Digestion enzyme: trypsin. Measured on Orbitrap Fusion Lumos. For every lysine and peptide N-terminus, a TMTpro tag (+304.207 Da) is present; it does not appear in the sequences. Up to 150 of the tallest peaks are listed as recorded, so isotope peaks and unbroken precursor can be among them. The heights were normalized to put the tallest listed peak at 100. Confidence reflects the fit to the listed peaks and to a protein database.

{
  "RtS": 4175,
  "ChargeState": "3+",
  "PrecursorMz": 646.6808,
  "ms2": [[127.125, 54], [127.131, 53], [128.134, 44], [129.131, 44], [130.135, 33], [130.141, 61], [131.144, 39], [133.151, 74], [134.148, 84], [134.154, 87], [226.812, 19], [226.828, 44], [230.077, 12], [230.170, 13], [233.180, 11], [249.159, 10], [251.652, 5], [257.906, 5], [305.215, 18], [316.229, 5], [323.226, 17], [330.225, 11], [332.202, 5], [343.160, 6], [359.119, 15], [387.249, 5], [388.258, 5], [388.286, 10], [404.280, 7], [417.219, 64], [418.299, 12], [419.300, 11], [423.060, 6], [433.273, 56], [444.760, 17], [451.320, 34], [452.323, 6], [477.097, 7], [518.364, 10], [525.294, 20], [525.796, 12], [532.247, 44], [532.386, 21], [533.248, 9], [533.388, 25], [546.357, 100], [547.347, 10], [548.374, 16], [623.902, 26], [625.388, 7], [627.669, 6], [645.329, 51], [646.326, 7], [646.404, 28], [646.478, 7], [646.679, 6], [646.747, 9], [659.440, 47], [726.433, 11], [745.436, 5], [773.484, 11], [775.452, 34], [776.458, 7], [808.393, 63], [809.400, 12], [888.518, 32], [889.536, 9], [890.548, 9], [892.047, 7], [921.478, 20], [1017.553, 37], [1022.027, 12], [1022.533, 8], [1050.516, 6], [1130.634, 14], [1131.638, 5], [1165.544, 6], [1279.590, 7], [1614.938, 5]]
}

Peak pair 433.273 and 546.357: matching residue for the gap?
Observed difference: 113.084. Matching residue: leucine or isoleucine (L/I). Residue mass: 113.084.

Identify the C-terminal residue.
Arginine (R)

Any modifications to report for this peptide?
None to report.

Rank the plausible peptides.
  QIINDELYLDGNAR [99%]

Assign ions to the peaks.
417.219 y4, 532.247 y5, 808.393 y7, 921.478 y8, 1050.516 y9, 1165.544 y10, 1279.590 y11, 433.273 b1, 546.357 b2, 659.440 b3, 773.484 b4, 888.518 b5, 1017.553 b6, 1130.634 b7, 518.364 a2, 646.679 precursor 3+, 230.077 internal ND, 343.160 internal IND, 359.119 internal NDE, 305.215 cleaved tag, 127.125 reporter, 127.131 reporter, 128.134 reporter, 129.131 reporter, 130.135 reporter, 130.141 reporter, 131.144 reporter, 133.151 reporter, 134.148 reporter, 134.154 reporter, 533.248 y5 13C, 809.400 y7 13C, 1131.638 b7 13C

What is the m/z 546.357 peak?
The peak at m/z 546.357 is assigned to b2, which represents the first 2 residues (QI), charge 1+.

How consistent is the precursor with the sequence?
By calculation the m/z is 646.6799, which means an error of +1.4 ppm.